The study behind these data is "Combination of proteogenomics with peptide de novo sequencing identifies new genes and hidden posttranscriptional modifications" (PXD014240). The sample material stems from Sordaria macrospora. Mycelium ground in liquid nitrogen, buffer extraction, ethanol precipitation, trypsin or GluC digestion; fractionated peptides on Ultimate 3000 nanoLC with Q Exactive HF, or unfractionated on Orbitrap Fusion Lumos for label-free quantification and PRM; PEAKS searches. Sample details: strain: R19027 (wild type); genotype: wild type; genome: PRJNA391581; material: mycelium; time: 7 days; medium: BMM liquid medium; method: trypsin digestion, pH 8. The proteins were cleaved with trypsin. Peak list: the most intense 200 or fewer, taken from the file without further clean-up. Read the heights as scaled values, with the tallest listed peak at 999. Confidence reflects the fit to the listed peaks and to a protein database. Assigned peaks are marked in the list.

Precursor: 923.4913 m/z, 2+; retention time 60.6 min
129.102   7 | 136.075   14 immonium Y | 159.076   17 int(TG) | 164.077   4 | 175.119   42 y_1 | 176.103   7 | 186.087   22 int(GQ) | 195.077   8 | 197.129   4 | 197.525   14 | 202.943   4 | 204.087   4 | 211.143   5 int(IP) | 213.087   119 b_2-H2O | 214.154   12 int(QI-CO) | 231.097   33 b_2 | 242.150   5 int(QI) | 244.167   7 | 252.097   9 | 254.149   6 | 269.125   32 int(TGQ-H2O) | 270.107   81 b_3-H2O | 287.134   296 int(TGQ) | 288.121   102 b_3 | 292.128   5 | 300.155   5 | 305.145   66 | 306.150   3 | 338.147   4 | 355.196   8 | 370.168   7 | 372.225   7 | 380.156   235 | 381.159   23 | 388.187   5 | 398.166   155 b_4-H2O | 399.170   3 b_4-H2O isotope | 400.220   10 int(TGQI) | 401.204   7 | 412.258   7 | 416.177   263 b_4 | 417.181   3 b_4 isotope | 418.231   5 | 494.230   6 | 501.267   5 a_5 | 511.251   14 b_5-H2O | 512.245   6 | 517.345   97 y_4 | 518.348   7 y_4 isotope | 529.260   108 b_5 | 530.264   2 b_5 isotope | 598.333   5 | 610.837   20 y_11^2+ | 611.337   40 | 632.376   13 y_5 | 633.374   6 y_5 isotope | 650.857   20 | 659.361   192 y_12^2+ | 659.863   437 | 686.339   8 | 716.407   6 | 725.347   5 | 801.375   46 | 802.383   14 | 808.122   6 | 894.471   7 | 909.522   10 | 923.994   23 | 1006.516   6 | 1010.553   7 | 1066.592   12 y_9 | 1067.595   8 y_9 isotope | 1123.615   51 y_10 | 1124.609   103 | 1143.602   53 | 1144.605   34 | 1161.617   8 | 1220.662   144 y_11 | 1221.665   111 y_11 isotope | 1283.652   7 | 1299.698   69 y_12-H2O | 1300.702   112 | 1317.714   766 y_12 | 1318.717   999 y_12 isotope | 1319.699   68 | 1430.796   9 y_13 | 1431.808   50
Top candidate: [Acetyl]-STGQIPPGGTYLDTLKR - 99%
Elemental formula: C81H132N22O27
Calculated mass: 1844.9632 Da
Mass error: +2.6 ppm
Protein's organism: Sordaria macrospora
Measured neutral mass: 1844.968 Da